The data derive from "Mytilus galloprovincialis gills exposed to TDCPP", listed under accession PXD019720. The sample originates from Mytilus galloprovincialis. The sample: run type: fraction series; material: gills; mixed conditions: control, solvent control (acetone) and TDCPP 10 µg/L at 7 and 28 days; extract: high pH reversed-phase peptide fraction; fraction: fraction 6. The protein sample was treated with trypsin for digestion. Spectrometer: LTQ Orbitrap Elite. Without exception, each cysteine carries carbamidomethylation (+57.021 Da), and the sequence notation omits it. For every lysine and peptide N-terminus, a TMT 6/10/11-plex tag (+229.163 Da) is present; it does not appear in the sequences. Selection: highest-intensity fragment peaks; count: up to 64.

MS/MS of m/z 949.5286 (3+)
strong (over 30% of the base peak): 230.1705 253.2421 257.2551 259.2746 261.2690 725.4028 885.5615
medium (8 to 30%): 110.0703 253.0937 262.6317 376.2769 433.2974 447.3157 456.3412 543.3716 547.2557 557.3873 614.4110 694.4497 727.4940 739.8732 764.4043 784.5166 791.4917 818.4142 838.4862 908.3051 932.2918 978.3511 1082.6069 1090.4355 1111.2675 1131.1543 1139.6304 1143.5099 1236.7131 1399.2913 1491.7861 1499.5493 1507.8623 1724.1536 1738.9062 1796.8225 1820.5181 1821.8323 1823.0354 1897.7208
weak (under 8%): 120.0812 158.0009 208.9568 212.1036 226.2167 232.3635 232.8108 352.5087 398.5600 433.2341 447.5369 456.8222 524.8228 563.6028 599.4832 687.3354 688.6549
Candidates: {"TLVAIGTHDLDTIQGPFIYDAK": "99%"}
PTMs: only the fixed ones; Molecular formula: C125[13C]8H210N28[15N]2O38; Theoretical neutral mass: 2845.5631 Da; Mass error: +0.3 ppm; Explained intensity: 31%; Bonds covered: 11 of 21; Species: Mytilus galloprovincialis
Matched peaks: 885.56 b7+, 230.17 tag ion, 725.40 y4+, 110.07 immonium H, 1139.63 y8+, 784.52 b6+, 727.49 b5+, 376.28 y1+, 614.41 b4+, 447.32 y2+, 543.37 b3+, 838.49 y5+, 1082.61 y7+, 120.08 immonium F